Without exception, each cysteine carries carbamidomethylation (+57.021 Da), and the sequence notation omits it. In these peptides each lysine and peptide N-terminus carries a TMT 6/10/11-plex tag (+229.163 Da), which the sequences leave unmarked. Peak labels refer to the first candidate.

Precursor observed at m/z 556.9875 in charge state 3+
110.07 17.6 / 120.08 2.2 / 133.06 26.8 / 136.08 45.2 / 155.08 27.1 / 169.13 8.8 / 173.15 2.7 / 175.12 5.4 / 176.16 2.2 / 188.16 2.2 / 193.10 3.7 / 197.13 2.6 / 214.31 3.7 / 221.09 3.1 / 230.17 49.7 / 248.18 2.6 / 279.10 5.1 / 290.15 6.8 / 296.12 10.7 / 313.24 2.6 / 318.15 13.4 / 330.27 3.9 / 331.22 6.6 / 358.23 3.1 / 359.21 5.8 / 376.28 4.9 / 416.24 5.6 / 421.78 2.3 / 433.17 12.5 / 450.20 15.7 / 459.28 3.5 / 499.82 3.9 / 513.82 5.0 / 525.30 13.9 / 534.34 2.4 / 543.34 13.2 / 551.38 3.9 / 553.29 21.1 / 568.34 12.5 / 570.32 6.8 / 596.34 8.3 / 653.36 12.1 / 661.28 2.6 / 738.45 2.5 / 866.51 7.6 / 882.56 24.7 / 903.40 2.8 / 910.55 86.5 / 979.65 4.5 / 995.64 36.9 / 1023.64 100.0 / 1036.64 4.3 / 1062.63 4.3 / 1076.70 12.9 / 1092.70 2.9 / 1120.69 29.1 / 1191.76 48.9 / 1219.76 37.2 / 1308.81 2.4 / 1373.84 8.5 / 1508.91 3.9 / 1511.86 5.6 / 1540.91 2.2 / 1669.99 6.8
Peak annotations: 110.07 = imm H; 133.06 = y1; 136.08 = imm Y; 155.08 = internal PG; 169.13 = internal PV-CO; 193.10 = internal GY-CO; 197.13 = internal PV; 221.09 = internal GY; 230.17 = cleaved tag; 279.10 = y2-NH3; 296.12 = y2; 318.15 = internal PGY; 331.22 = a1; 359.21 = b1; 416.24 = b2; 433.17 = y4-NH3; 450.20 = y4; 525.30 = a3; 553.29 = b3; 882.56 = a4; 910.55 = b4; 995.64 = a5; 1023.64 = b5; 1092.70 = a6; 1120.69 = b6; 1191.76 = a7; 1219.76 = b7; 1373.84 = b9
Peptide call: EGHKLPVPGYN - almost certain, 99%
Precursor mass error: +0.4 ppm | Matched intensity: 79% | Cleavages seen: 9 of 10 | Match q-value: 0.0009 | From protein: Cytochrome c oxidase assembly protein COX11, mitochondrial (COX11, Q9Y6N1) | Neutral mass: 1667.941 Da | Stretches of unproven order: P8-G9

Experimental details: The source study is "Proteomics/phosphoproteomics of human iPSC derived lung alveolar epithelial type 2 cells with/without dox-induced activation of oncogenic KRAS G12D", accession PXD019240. Sample origin: Homo sapiens. Recorded for this sample: strain: iPSC line with NKX2-1 GFP and SFTPC tdTomato reporters; material: iPSC-derived alveolar epithelial type 2 cells; genotype: doxycycline-inducible KRAS G12D in AAVS1; extract: whole proteome; tmt mix: doxycycline vs vehicle. The sample was digested using trypsin. Mass spectrometer: Q Exactive HF-X. Fragment m/z values are singly charged equivalents where a charge could be assigned, and as recorded otherwise.